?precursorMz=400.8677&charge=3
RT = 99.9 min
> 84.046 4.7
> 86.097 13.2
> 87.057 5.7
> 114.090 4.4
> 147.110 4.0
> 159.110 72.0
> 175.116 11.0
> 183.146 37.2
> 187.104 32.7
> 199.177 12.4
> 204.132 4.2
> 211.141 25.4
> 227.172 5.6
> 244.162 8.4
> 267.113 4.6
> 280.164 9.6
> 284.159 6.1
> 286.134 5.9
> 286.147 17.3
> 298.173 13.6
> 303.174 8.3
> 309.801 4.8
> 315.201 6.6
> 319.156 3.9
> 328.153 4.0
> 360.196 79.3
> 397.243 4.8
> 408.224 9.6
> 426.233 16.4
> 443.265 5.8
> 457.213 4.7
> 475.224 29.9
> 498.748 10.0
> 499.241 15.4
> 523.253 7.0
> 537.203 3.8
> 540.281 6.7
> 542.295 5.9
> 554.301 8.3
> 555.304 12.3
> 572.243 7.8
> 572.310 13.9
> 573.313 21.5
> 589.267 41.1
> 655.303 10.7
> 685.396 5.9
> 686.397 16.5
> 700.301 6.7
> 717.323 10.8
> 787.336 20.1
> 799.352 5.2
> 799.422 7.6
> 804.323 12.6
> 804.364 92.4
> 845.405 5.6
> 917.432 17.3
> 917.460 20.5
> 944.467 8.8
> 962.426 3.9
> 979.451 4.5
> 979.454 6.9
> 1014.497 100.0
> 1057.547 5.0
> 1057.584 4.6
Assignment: SVPLSQNDGQR (99%)
Intensity explained: 66%
Cleavages seen: 9 of 10
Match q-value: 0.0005
Neutral mass: 1199.581 Da
Order not shown by the fragments: S1-V2
Matched peaks: Imm-L/I 86.097 | a2 159.110 | y1 175.116 | b2 187.104 | int PLS-H2O 280.164 | b3 284.159 | y5-H2O++ 286.134 | y2-NH3 286.147 | int PLS 298.173 | y2 303.174 | y3 360.196 | b4 397.243 | int PLSQ 426.233 | y4-H2O 457.213 | y4 475.224 | y9-H2O++ 498.748 | y9-NH3++ 499.241 | y5-NH3 572.243 | y5 589.267 | int PLSQND 655.303 | y6-NH3 700.301 | y6 717.323 | y7-NH3 787.336 | y7 804.364 | y8 917.432 | y9 1014.497

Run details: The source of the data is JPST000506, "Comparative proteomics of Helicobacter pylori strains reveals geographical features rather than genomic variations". Sample details: organism: Helicobacter pylori. For digestion, trypsin was used.